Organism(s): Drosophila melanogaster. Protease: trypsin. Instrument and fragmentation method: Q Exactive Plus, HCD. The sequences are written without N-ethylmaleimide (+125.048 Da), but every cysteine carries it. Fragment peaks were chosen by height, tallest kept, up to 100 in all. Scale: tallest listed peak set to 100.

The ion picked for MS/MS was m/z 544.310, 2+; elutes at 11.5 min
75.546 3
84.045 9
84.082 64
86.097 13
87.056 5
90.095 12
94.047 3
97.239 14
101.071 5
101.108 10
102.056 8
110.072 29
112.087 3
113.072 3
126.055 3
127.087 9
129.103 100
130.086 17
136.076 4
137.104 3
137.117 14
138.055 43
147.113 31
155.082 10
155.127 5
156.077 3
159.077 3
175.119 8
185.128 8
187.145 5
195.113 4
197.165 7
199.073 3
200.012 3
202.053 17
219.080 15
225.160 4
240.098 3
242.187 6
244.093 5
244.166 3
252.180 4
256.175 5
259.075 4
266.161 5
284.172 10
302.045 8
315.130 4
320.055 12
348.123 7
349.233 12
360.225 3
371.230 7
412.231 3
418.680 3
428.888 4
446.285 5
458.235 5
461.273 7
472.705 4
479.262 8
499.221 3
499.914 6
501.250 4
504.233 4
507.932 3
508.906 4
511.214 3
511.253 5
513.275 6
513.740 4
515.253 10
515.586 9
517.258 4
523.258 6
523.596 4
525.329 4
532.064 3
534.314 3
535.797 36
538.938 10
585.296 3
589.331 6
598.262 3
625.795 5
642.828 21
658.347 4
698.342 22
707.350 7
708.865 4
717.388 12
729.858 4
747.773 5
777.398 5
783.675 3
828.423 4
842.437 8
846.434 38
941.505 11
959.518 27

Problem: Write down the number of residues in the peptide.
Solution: It has 10 residues.

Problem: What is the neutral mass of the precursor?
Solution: That works out to 1086.605 Da: (m/z − 1.00728) × 2.

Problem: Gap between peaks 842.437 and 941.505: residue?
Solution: The gap equals 99.068 and corresponds to valine (V), which has a residue mass of 99.068.

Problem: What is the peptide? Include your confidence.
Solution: KLEQQTGGVK
P(correct): 99%
Lower-ranked matches: none in contention

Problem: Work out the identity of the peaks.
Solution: 84.045 (imm. E-H2O), 84.082 (imm. K-NH3), 86.097 (imm. L/I), 101.071 (imm. Q), 101.108 (a1), 102.056 (imm. E), 129.103 (y1-H2O), 130.086 (y1-NH3), 147.113 (y1), 225.160 (b2-NH3), 242.187 (b2), 360.225 (y4), 371.230 (b3), 461.273 (y5), 535.797 (parent-NH3^2), 589.331 (y6), 717.388 (y7), 828.423 (y8-H2O), 842.437 (b8), 846.434 (y8), 941.505 (b9), 959.518 (y9)

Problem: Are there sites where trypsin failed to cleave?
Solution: The peptide has 1, after K1.

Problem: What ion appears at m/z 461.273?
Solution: That peak, m/z 461.273, is y5: the last 5 residues (TGGVK), charge 1+.